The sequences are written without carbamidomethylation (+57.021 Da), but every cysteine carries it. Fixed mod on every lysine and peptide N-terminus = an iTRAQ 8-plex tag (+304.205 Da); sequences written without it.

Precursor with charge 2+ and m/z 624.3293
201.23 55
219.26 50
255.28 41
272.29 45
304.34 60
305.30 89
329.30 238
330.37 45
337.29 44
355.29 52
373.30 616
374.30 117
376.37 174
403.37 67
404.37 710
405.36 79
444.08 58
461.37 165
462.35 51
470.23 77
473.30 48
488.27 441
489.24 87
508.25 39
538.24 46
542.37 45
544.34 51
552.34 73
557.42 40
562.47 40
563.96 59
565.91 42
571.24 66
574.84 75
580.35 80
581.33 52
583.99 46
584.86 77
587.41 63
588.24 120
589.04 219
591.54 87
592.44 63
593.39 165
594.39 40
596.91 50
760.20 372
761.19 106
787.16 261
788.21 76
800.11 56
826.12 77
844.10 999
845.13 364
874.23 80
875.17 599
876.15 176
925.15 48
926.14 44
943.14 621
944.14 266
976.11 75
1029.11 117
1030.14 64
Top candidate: VGPSDDTPR
Reliability: 0.99
Modified residues: only the fixed ones
Chemical formula: C45[13C]7H86N15[15N]O19
Monoisotopic mass: 1246.6460 Da
Share of listed intensity explained: 58%
Bond coverage: 5 of 8
Measured neutral mass: 1246.644 Da
Residues whose order the peaks leave open: P3-D5, P8-R9
Peak annotations:
| m/z | ion |
|---|---|
| 272.29 | y2 |
| 373.30 | y3 |
| 488.27 | y4 |
| 787.16 | y7 |
| 844.10 | y8 |
| 404.37 | b1 |
| 461.37 | b2 |
| 760.20 | b5 |
| 875.17 | b6 |
| 470.23 | y4-18 |
| 376.37 | a1 |
| 374.30 | y3 M+1 |
| 405.36 | b1 M+1 |
| 462.35 | b2 M+1 |
| 489.24 | y4 M+1 |
| 761.19 | b5 M+1 |
| 788.21 | y7 M+1 |
| 845.13 | y8 M+1 |
| 876.15 | b6 M+1 |

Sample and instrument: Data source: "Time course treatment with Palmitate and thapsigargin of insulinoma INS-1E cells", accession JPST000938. Origin (species): Rattus rattus. Conditions of this sample: material: INS-1E insulinoma cells; strain: INS-1E. The digesting enzyme was trypsin. The peptide ions were fragmented by CID; the mass spectrometer was LTQ Orbitrap Velos. The fragment scans are low resolution (about ±0.5 m/z).